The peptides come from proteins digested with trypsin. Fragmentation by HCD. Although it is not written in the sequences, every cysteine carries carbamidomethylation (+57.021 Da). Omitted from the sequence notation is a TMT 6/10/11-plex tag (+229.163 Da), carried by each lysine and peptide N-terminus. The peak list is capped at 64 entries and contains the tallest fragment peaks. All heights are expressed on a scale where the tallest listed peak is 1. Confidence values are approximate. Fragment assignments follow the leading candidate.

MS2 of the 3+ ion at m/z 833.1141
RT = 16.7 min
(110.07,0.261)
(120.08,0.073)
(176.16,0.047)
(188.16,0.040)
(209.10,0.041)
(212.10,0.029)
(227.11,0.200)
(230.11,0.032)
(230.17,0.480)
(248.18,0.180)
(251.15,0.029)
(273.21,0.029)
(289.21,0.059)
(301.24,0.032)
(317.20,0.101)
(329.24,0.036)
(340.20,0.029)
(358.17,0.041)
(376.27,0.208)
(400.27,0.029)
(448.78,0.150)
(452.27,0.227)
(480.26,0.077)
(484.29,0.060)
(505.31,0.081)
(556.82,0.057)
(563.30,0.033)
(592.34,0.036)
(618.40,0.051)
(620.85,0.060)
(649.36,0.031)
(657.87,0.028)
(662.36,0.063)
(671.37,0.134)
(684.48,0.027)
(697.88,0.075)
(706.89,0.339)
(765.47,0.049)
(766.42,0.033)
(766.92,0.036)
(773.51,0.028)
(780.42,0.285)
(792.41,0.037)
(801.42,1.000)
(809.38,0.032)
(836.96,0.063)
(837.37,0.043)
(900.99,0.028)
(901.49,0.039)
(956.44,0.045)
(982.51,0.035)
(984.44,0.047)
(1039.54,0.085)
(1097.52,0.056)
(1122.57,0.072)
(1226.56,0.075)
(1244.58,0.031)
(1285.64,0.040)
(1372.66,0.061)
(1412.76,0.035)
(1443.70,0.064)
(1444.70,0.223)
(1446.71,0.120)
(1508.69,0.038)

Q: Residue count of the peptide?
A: Its length is 19 residues.

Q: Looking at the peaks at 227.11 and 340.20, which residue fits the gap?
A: It works out to 113.09, which fits leucine or isoleucine (L/I) (residue mass 113.08).

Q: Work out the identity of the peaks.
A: 230.17 is tag ion | 706.89 is b10^2 | 780.42 is b11^2 | 110.07 is imm. H | 227.11 is y2 | 448.78 is b4^2 | 671.37 is b9^2 | 697.88 is b10-H2O^2 | 120.08 is imm. F | 836.96 is b12^2 | 662.36 is b9-H2O^2 | 620.85 is b8^2 | 556.82 is b6^2 | 358.17 is int. QTQ | 209.10 is y2-H2O | 901.49 is b13^2+i | 592.34 is b7^2 | 1412.76 is b10 | 230.11 is int. AGT | 212.10 is int. AGT-H2O | 340.20 is y3 | 900.99 is b13^2 | 684.48 is b2

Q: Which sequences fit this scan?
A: PKPDSEAGTAFIQTQQLHA, confident

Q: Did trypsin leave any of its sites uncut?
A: None were missed.

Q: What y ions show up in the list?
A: y2 and y3.

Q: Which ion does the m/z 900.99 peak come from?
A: That peak, m/z 900.99, is b13^2: the first 13 residues (PKPDSEAGTAFIQ), charge 2+.